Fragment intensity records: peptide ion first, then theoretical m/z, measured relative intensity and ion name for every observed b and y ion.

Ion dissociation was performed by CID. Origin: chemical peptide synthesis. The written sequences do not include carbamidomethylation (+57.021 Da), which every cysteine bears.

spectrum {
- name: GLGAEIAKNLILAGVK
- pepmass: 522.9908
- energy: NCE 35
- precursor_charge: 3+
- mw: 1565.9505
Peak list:
m=171.113 h=0.040 [b2]
m=228.134 h=0.010 [b3]
m=244.166 h=0.010 [y5^2]
m=246.181 h=0.010 [y2]
m=299.171 h=0.020 [b4]
m=303.203 h=0.040 [y3]
m=357.250 h=0.020 [y7^2]
m=374.240 h=0.080 [y4]
m=414.271 h=0.010 [y8^2]
m=427.740 h=0.050 [b9^2]
m=428.214 h=0.050 [b5]
m=478.319 h=0.100 [y9^2]
m=484.282 h=0.130 [b10^2]
m=487.324 h=0.190 [y5]
m=513.837 h=0.200 [y10^2]
m=540.824 h=0.070 [b11^2]
m=541.298 h=0.050 [b6]
m=570.379 h=0.030 [y11^2]
m=597.366 h=0.060 [b12^2]
m=600.408 h=0.080 [y6]
m=612.335 h=0.050 [b7]
m=632.885 h=0.040 [b13^2]
m=634.900 h=0.030 [y12^2]
m=661.396 h=0.030 [b14^2]
m=670.419 h=0.070 [y13^2]
m=698.930 h=1.000 [y14^2]
m=710.930 h=0.050 [b15^2]
m=713.492 h=0.040 [y7]
m=854.473 h=0.020 [b9]
m=967.557 h=0.020 [b10]
}

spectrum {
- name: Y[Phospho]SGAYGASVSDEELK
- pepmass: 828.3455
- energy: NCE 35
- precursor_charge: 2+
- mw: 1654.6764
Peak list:
m=260.197 h=0.030 [y2]
m=331.069 h=0.040 [b2]
m=388.090 h=0.120 [b3]
m=389.239 h=0.020 [y3]
m=453.724 h=0.010 [y8^2]
m=459.128 h=0.160 [b4]
m=489.243 h=0.040 [y9^2]
m=517.754 h=0.020 [y10^2]
m=518.282 h=0.080 [y4]
m=599.285 h=0.030 [y11^2]
m=622.191 h=0.250 [b5]
m=633.309 h=0.130 [y5]
m=663.315 h=0.120 [y13^2]
m=679.212 h=0.100 [b6]
m=706.831 h=0.060 [y14^2]
m=720.341 h=0.730 [y6]
m=750.249 h=0.400 [b7]
m=819.409 h=0.790 [y7]
m=837.281 h=0.020 [b8]
m=906.441 h=0.830 [y8]
m=936.350 h=0.190 [b9]
m=977.479 h=0.200 [y9]
m=1023.382 h=0.030 [b10]
m=1034.500 h=1.000 [y10]
m=1138.409 h=0.060 [b11]
m=1197.563 h=0.610 [y11]
m=1267.451 h=0.040 [b12]
m=1268.600 h=0.050 [y12]
m=1325.622 h=0.070 [y13]
m=1396.494 h=0.060 [b13]
m=1509.578 h=0.080 [b14]
}

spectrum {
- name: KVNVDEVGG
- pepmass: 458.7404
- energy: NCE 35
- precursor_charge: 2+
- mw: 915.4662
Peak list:
m=133.061 h=0.130 [y2]
m=228.171 h=0.030 [b2]
m=232.129 h=0.120 [y3]
m=342.214 h=0.070 [b3]
m=343.179 h=0.040 [b6^2]
m=361.172 h=0.060 [y4]
m=392.714 h=0.180 [b7^2]
m=421.224 h=0.820 [b8^2]
m=441.282 h=0.620 [b4]
m=476.199 h=0.270 [y5]
m=556.309 h=0.090 [b5]
m=575.267 h=0.080 [y6]
m=685.352 h=0.290 [b6]
m=689.310 h=0.070 [y7]
m=784.420 h=1.000 [b7]
m=788.378 h=0.020 [y8]
m=841.441 h=0.040 [b8]
}

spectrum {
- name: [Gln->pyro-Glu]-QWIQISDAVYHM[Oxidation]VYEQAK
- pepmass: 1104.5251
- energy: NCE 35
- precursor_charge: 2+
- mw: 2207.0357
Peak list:
m=346.208 h=0.070 [y3]
m=411.203 h=0.440 [b3]
m=475.251 h=0.150 [y4]
m=539.261 h=0.600 [b4]
m=592.774 h=0.020 [y9^2]
m=638.314 h=0.360 [y5]
m=642.308 h=0.020 [y10^2]
m=652.345 h=0.930 [b5]
m=662.820 h=0.010 [b11^2]
m=677.827 h=0.080 [y11^2]
m=735.340 h=0.030 [y12^2]
m=736.337 h=0.030 [b12^2]
m=737.383 h=0.240 [y6]
m=739.377 h=0.200 [b6]
m=778.856 h=0.080 [y13^2]
m=785.872 h=0.040 [b13^2]
m=835.398 h=0.250 [y14^2]
m=854.404 h=0.160 [b7]
m=867.403 h=0.100 [b14^2]
m=884.418 h=0.310 [y7]
m=899.427 h=0.180 [y15^2]
m=925.441 h=0.460 [b8]
m=931.925 h=0.030 [b15^2]
m=955.969 h=0.100 [y16^2]
m=995.954 h=0.040 [b16^2]
m=1021.477 h=0.600 [y8]
m=1024.510 h=0.210 [b9]
m=1031.472 h=0.270 [b17^2]
m=1049.009 h=0.060 [y17^2]
m=1184.541 h=1.000 [y9]
m=1187.573 h=0.090 [b10]
m=1283.609 h=0.290 [y10]
m=1324.632 h=0.260 [b11]
m=1354.646 h=0.540 [y11]
m=1469.673 h=0.180 [y12]
m=1471.667 h=0.220 [b12]
m=1556.705 h=0.600 [y13]
m=1570.736 h=0.280 [b13]
m=1669.789 h=0.160 [y14]
m=1733.799 h=0.170 [b14]
m=1797.848 h=0.010 [y15]
m=1862.842 h=0.150 [b15]
m=1990.900 h=0.080 [b16]
}

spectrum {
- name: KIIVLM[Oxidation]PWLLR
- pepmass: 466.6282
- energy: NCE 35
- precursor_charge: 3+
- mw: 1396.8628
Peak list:
m=284.215 h=0.030 [b5^2]
m=288.203 h=0.040 [y2]
m=342.713 h=0.560 [y5^2]
m=355.270 h=0.050 [b3]
m=357.733 h=0.850 [b6^2]
m=401.287 h=0.110 [y3]
m=406.259 h=0.010 [b7^2]
m=416.231 h=0.110 [y6^2]
m=454.339 h=0.080 [b4]
m=499.299 h=0.040 [b8^2]
m=522.307 h=0.050 [y8^2]
m=555.841 h=0.030 [b9^2]
m=567.423 h=0.300 [b5]
m=578.849 h=0.020 [y9^2]
m=587.366 h=0.030 [y4]
m=612.383 h=0.010 [b10^2]
m=635.391 h=0.030 [y10^2]
m=684.419 h=1.000 [y5]
m=714.458 h=0.220 [b6]
}

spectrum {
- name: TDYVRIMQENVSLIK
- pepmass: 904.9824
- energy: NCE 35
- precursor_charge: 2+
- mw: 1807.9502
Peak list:
m=260.197 h=0.020 [y2]
m=373.281 h=0.040 [y3]
m=380.145 h=0.030 [b3]
m=401.737 h=0.020 [y7^2]
m=460.313 h=0.090 [y4]
m=479.214 h=0.010 [b4]
m=504.253 h=0.020 [b8^2]
m=559.381 h=0.040 [y5]
m=568.774 h=0.020 [b9^2]
m=587.829 h=0.010 [y10^2]
m=625.795 h=0.110 [b10^2]
m=635.315 h=0.070 [b5]
m=665.879 h=0.030 [y11^2]
m=673.424 h=0.110 [y6]
m=675.330 h=0.130 [b11^2]
m=715.413 h=0.030 [y12^2]
m=718.846 h=0.060 [b12^2]
m=748.399 h=0.060 [b6]
m=775.388 h=0.070 [b13^2]
m=796.945 h=1.000 [y13^2]
m=802.467 h=0.050 [y7]
m=831.930 h=0.050 [b14^2]
m=854.459 h=0.020 [y14^2]
m=879.439 h=0.170 [b7]
m=930.525 h=0.060 [y8]
m=1007.498 h=0.130 [b8]
m=1061.566 h=0.080 [y9]
m=1136.541 h=0.170 [b9]
m=1174.650 h=0.060 [y10]
m=1250.583 h=0.090 [b10]
m=1330.751 h=0.020 [y11]
m=1349.652 h=0.200 [b11]
m=1436.684 h=0.080 [b12]
m=1549.768 h=0.270 [b13]
m=1662.852 h=0.200 [b14]
}

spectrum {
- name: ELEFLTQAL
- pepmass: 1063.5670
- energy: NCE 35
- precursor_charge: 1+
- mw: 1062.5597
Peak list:
m=372.177 h=0.020 [b3]
m=432.245 h=0.030 [y4]
m=519.245 h=0.040 [b4]
m=545.329 h=0.030 [y5]
m=632.329 h=0.140 [b5]
m=692.398 h=0.060 [y6]
m=733.377 h=0.140 [b6]
m=821.440 h=0.040 [y7]
m=861.435 h=0.360 [b7]
m=932.472 h=1.000 [b8]
}

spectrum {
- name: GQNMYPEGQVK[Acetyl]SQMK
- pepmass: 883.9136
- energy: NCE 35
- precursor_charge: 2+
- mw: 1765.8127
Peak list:
m=300.130 h=0.010 [b3]
m=431.171 h=0.030 [b4]
m=493.244 h=0.060 [y4]
m=587.300 h=0.020 [y10^2]
m=594.234 h=0.160 [b5]
m=663.349 h=0.050 [y5]
m=668.832 h=0.040 [y11^2]
m=734.352 h=0.010 [y12^2]
m=762.418 h=0.040 [y6]
m=791.374 h=0.040 [y13^2]
m=820.329 h=0.020 [b7]
m=947.498 h=0.070 [y8]
m=1005.409 h=0.010 [b9]
m=1076.541 h=0.020 [y9]
m=1104.478 h=0.020 [b10]
m=1173.593 h=1.000 [y10]
m=1274.583 h=0.040 [b11]
m=1336.657 h=0.140 [y11]
m=1467.697 h=0.020 [y12]
m=1489.674 h=0.010 [b13]
m=1620.714 h=0.010 [b14]
}

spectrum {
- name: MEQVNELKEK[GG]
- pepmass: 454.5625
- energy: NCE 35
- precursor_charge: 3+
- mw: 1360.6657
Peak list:
m=259.650 h=0.050 [y3^2]
m=261.156 h=0.710 [y1]
m=316.192 h=0.270 [y4^2]
m=380.714 h=0.050 [y5^2]
m=389.149 h=0.260 [b3]
m=390.198 h=0.200 [y2]
m=437.735 h=0.290 [y6^2]
m=486.745 h=0.020 [b8^2]
m=487.269 h=0.230 [y7^2]
m=488.217 h=0.280 [b4]
m=518.293 h=0.780 [y3]
m=551.266 h=0.820 [b9^2]
m=602.260 h=0.140 [b5]
m=615.820 h=1.000 [y9^2]
m=631.377 h=0.420 [y4]
m=731.303 h=0.380 [b6]
m=760.420 h=0.130 [y5]
m=844.387 h=0.040 [b7]
m=874.463 h=0.090 [y6]
m=972.482 h=0.020 [b8]
m=973.531 h=0.020 [y7]
}